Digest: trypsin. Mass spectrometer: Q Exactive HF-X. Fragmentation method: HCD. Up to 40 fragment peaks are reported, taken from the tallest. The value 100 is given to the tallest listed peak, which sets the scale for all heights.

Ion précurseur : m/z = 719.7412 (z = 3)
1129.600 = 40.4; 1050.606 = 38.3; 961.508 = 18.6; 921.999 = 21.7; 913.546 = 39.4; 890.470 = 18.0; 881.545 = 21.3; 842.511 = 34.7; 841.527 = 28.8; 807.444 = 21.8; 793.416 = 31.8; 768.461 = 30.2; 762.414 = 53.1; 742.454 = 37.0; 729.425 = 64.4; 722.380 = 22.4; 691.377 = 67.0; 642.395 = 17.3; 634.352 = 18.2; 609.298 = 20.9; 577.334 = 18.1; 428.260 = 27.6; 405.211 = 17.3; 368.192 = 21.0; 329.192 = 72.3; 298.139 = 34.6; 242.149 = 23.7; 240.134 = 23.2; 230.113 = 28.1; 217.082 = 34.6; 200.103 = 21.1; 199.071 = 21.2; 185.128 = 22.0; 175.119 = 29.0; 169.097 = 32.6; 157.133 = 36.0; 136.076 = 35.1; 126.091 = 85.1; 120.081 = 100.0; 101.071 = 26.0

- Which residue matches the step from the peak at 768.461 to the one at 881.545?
  It works out to 113.084, which fits leucine or isoleucine (L/I) (residue mass 113.084).

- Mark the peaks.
  101.071: immonium Q, 120.081: immonium F, 126.091: immonium K(ac)-NH3, 136.076: immonium Y, 157.133: a2+, 185.128: b2+, 230.113: int. GAT, 240.134: int. PAA, 242.149: b3+, 368.192: int. PAAQ, 577.334: y5+, 634.352: y6+, 691.377: y7+, 762.414: y8+, 768.461: b8+, 881.545: b9+, 890.470: y9+, 961.508: y10+, 1129.600: y12+

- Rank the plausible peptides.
  ALGATALK(ac)IFPAAQAGGPAYVK - 0.99

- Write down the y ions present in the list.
  y5, y6, y7, y8, y9, y10 and y12.

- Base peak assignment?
  The ion immonium F gives the peak at m/z 120.081; it corresponds to the immonium ion of phenylalanine.

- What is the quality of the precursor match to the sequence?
  Against the calculated m/z of 719.7404, the error is +1.1 ppm.

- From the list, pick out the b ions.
  b2, b3, b8 and b9.